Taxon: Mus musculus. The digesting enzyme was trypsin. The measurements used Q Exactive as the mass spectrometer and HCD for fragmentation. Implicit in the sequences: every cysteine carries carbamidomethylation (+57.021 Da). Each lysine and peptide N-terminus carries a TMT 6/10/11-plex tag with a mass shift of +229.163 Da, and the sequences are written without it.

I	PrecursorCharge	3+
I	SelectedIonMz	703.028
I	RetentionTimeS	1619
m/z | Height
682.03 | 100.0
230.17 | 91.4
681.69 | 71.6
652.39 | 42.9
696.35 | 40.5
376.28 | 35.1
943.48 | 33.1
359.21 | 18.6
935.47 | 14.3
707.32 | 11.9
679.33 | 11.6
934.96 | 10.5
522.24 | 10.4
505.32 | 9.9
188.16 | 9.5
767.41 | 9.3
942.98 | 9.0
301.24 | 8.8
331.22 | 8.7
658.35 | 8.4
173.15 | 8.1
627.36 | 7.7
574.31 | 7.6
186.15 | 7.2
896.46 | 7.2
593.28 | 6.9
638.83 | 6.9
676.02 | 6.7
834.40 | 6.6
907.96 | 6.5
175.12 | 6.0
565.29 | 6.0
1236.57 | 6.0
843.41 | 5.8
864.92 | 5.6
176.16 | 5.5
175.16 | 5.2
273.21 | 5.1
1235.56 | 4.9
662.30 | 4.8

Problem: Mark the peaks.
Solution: 376.28 is y1; 505.32 is y2; 652.39 is y3; 767.41 is y4; 896.46 is y5; 627.36 is y6²⁺; 359.21 is b1; 522.24 is b2; 593.28 is b3; 707.32 is b4; 331.22 is a1; 565.29 is a3; 679.33 is a4; 681.69 is precursor-CH4SO³⁺; 230.17 is intact tag; 682.03 is precursor-CH4SO³⁺ 13C

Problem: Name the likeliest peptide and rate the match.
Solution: EM[Dioxidation]ANM[Oxidation]KEDFEK - very likely, 90%

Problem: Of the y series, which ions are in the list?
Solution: y1, y2, y3, y4, y5 and y6.